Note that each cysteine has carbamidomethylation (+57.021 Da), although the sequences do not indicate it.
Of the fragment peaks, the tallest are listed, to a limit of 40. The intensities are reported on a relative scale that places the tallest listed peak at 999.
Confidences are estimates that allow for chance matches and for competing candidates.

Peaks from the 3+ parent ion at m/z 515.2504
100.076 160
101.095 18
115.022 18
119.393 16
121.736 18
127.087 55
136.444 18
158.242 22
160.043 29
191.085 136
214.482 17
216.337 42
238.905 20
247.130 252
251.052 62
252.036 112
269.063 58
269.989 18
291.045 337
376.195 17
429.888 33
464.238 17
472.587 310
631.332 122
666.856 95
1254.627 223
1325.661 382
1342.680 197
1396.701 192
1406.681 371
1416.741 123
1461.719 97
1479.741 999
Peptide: M[Oxidation]AASRPYAETM[Oxidation]RK
Match confidence: good, 90%
Modifications: oxidation on M1 and oxidation on M11; Chemical formula: C63H106N20O21S2; Calculated monoisotopic mass: 1542.7283 Da; Error: +0.7 ppm; Bonds covered: 4 of 12; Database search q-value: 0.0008; From protein: ATP synthase gamma chain (atpG, P0ABA8); Organism: Escherichia coli; Residues the ladder does not order: S4-Y7, A8-K13
Fragment ions: 191.085 (a2) | 376.195 (y6++) | 1254.627 (y10) | 1325.661 (y11) | 1396.701 (y12)

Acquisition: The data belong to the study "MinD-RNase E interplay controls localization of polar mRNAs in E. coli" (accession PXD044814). organism=Escherichia coli. The sample: strain: chi1488 (minicell-producing); material: minicells (cell poles); extract: anti-GFP pull-down of MS2-GFP-bound RNA, on-bead tryptic digest. The sample was digested using trypsin. The mass spectrometer was Q Exactive Plus. These are deconvoluted peaks, so an ion of higher charge, the precursor included, can appear at its 1+ m/z.